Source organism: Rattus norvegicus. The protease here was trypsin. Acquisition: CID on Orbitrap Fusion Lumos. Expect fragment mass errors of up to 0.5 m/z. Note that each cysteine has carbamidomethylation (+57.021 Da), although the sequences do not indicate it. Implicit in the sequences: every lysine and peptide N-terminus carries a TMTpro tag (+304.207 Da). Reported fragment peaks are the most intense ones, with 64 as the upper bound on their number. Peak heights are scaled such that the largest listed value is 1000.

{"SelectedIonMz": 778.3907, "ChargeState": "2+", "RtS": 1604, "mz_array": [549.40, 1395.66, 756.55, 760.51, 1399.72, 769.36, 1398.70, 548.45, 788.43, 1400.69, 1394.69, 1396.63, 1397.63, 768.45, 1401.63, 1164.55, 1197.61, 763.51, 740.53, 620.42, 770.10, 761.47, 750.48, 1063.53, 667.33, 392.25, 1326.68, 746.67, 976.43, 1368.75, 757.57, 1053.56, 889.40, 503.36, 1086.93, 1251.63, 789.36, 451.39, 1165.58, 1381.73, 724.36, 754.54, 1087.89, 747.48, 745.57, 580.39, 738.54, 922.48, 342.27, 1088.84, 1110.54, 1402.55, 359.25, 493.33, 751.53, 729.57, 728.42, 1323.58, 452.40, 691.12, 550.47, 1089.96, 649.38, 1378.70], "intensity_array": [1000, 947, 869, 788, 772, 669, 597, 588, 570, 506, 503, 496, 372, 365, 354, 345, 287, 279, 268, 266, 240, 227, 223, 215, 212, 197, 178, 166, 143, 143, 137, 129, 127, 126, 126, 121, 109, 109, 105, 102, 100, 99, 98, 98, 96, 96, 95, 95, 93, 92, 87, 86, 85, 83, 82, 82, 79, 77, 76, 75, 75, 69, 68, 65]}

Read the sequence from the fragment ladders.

The precursor at m/z 778.3907, charge 2+, has a neutral mass of 1554.767 Da.

The y-ion series, read from the C-terminus, with a start of 19.018 (water plus a proton):
y? 359.25: +340.23 = a gap, not read here
y? 503.36: +144.11 = a gap (could be G + S, in either order)
y? 788.43: +285.07 = a gap (could be E + R, or V + W, in either order)
y? 889.40: +100.97 = T
y? 976.43: +87.03 = S
y? 1063.53: +87.10 = S
y? 1164.55: +101.02 = T
Between the last y ion and the whole peptide (MH+): 391.22 = S with the terminal +304.21

Beginning at a proton (1.007), read the b ions from the N-terminus:
b1 392.25: +391.24 = S with the terminal +304.21
b2 493.33: +101.08 = T
b3 580.39: +87.06 = S
b4 667.33: +86.94 = S
b5 768.45: +101.12 = T
b7 922.48: +154.03 = a gap (could be G + P, in either order)
b8 1053.56: +131.08 = M
b9 1110.54: +56.98 = G
b10 1197.61: +87.07 = S
b12 1381.73: +184.12 = a gap (could be A + L/I, or P + S, in either order)
MH+ minus water minus the last b ion: 156.03 = R

Partial sequence: STSST<154.03>MGS<184.12>R.

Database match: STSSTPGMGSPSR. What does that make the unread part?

The gap of 154.03 is PG, calculated 154.074.
The gap of 184.12 is PS, calculated 184.085.
The peptide's calculated mass is 1554.763 Da.

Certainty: very high
Annotated peaks: y3-NH3 = 342.27; y3 = 359.25; b1 = 392.25; b2 = 493.33; y5 = 503.36; b3 = 580.39; b4-H2O = 649.38; b4 = 667.33; a5 = 740.53; b5-H2O = 750.48; b5-H2O M+1 = 751.53; b5 = 768.45; prec-H2O++ = 769.36; y8 = 788.43; y8 M+1 = 789.36; y9 = 889.40; b7 = 922.48; y10 = 976.43; b8 = 1053.56; y11 = 1063.53; b9 = 1110.54; y12 = 1164.55; y12 M+1 = 1165.58; b10 = 1197.61; b12 = 1381.73